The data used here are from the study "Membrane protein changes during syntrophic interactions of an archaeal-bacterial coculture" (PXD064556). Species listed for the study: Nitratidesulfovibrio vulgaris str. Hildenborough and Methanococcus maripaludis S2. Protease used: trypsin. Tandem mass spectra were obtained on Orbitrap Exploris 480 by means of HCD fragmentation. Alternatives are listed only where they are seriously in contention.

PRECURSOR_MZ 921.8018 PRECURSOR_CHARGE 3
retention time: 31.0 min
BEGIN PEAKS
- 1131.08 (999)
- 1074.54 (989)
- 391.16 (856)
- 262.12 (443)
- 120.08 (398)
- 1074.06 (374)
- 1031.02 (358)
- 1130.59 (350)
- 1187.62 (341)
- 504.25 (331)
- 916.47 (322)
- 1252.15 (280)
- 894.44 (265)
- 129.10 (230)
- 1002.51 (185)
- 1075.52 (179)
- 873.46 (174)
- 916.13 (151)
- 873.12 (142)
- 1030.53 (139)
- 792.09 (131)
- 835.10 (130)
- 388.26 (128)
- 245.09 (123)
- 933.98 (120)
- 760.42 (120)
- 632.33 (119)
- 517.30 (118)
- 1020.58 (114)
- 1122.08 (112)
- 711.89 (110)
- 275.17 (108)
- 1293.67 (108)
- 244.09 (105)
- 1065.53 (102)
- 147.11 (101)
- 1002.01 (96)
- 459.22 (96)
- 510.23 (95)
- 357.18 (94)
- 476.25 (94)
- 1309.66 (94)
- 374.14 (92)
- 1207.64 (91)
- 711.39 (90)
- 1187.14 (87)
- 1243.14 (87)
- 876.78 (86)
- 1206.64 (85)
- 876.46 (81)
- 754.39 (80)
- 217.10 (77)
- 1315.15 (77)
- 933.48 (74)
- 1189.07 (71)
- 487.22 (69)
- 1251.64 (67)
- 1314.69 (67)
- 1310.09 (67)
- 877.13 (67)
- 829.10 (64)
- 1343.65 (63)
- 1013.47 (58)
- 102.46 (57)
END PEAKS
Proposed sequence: FNEIISGHDITDKSGEFLKDELGAK - 99%
Calculated monoisotopic mass: 2762.3763 Da; Intensity explained: 49%; Protein match: Molybdenum cofactor biosynthesis protein (moaB, Q6LX67); Protein positions: 20-44; Protein's organism: Methanococcus maripaludis
Ions assigned:
120.08 immonium F
129.10 y(1)-18
147.11 y(1)
244.09 int. NE
245.09 b(2)-17
262.12 b(2)
275.17 y(3)
357.18 int. NEI
374.14 b(3)-17
388.26 y(4)
391.16 b(3)
476.25 a(4)
487.22 b(4)-17
504.25 b(4)
517.30 y(5)
632.33 y(6)
711.39 y(13)^2
711.89 y(13)^2 M+1
760.42 y(7)
916.13 precursor-17^3
916.47 precursor-17^3 M+1
933.48 y(17)^2
933.98 y(17)^2 M+1
1002.01 y(18)^2
1002.51 y(18)^2 M+1
1013.47 b(9)
1020.58 y(9)
1030.53 y(19)^2
1065.53 y(20)-17^2
1122.08 y(21)-17^2
1206.64 y(11)
1207.64 y(11) M+1
1243.14 y(23)-17^2
1251.64 y(23)^2
1293.67 y(12)